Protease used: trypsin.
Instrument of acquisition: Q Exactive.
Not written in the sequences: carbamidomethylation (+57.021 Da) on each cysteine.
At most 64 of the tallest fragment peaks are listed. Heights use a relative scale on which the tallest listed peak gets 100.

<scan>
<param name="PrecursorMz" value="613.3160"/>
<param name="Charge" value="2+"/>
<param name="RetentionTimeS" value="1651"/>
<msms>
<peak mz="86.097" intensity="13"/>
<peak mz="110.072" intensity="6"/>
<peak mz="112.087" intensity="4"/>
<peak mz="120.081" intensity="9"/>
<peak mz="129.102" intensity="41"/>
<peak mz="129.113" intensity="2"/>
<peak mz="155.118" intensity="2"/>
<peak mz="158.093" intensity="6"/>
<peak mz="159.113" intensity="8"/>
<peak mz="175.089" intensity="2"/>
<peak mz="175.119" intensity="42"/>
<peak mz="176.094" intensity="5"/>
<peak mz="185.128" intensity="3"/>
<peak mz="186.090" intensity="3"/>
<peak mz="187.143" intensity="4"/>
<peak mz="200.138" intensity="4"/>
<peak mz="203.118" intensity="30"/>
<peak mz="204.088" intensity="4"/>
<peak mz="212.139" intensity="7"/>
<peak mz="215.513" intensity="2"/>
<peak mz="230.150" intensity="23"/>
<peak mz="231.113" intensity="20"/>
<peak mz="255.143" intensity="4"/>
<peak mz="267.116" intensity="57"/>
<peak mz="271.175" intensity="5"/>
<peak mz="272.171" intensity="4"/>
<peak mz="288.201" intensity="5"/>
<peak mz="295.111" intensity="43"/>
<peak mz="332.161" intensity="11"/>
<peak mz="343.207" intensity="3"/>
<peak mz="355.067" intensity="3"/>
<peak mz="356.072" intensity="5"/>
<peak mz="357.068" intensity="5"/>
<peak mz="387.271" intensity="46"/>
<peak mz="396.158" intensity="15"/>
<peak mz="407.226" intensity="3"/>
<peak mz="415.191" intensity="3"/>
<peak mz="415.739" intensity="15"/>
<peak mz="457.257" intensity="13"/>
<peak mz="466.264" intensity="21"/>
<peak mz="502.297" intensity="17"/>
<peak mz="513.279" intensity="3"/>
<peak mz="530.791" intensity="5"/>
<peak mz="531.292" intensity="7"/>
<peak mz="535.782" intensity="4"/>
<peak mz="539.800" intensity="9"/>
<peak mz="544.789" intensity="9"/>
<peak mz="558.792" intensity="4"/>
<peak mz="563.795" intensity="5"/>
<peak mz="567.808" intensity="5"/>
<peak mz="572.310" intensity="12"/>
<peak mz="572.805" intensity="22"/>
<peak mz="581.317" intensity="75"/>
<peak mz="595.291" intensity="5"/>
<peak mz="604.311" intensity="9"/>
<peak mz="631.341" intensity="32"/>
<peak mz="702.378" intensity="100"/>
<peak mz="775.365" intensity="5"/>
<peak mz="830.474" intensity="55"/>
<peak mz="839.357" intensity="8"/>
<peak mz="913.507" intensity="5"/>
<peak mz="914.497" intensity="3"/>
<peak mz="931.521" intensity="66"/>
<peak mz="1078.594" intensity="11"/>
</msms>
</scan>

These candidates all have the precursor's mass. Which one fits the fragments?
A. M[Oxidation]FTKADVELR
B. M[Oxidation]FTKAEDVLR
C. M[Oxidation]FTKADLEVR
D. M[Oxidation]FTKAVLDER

B (M[Oxidation]FTKAEDVLR).

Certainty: very high
Interpreted peaks:
y1: 175.119
y2: 288.201
y3: 387.271
y4: 502.297
y5: 631.341
y6: 702.378
y7: 830.474
y7 2+: 415.739
y8: 931.521
y8 2+: 466.264
y9: 1078.594
y9 2+: 539.800
b2: 295.111
b3: 396.158
b5: 595.291
b7: 839.357
y1-NH3: 158.093
y2-NH3: 271.175
y7-NH3 2+: 407.226
y8-H2O: 913.507
y8-NH3: 914.497
y8-H2O 2+: 457.257
y9-H2O 2+: 530.791
b2-CH4SO: 231.113
b3-CH4SO: 332.161
b5-CH4SO: 531.292
b7-CH4SO: 775.365
a2: 267.116
p-CH4SO 2+: 581.317
p-H2O 2+: 604.311
internal KA: 200.138
internal TK-H2O: 212.139
internal TK: 230.150
Imm-L/I: 86.097
Imm-R-NH3: 112.087
Imm-F: 120.081
Imm-R: 129.113